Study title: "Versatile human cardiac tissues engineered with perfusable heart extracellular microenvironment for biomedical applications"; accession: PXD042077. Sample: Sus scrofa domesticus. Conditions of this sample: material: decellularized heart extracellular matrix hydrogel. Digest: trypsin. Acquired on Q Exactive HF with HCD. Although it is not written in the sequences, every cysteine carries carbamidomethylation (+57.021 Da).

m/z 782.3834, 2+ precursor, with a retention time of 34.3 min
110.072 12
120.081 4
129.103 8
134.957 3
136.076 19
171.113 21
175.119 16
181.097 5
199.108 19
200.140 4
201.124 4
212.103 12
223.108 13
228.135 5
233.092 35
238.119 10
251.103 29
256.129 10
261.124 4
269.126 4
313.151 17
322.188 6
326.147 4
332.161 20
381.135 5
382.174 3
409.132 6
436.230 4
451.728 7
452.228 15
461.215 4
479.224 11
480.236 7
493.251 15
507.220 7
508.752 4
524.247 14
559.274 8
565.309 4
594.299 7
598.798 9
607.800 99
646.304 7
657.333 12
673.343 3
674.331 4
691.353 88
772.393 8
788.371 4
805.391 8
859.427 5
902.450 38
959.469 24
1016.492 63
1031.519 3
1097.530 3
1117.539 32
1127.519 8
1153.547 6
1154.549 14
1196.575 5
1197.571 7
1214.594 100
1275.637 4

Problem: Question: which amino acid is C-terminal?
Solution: R = arginine.

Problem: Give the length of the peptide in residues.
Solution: Its length is 15 residues.

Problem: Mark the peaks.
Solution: 175.12 y1 +R | 322.19 y2 +F | 436.23 y3 +N | 493.25 y4 +G | 594.30 y5 +T | 691.35 y6 +P | 805.39 y7 +N | 902.45 y8 +P | 451.73 y8(2+) | 959.47 y9 +G | 480.24 y9(2+) | 1016.49 y10 +G | 508.75 y10(2+) | 1117.54 y11 +T | 559.27 y11(2+) | 1214.59 y12 +P | 607.80 y12(2+) | 657.33 y13(2+) +V | 251.10 b2 +YS | 673.34 y6-H2O | 674.33 y6-NH3 | 788.37 y7-NH3 | 1196.58 y12-H2O | 1197.57 y12-NH3 | 598.80 y12-H2O(2+) | 233.09 b2-H2O | 332.16 b3-H2O | 223.11 a2 | 171.11 internal PT-CO | 181.10 internal PT-H2O | 199.11 internal PT | 212.10 internal PN | 238.12 internal PTG-H2O | 256.13 internal PTG | 269.13 internal GPN | 313.15 internal NPT | 326.15 internal GGPN | 524.25 internal PTGGPN | 120.08 immonium F | 136.08 immonium Y

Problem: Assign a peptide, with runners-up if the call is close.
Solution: YSVPTGGPNPTGNFR
P(correct): 0.99

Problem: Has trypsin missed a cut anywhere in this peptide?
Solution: No missed cleavages.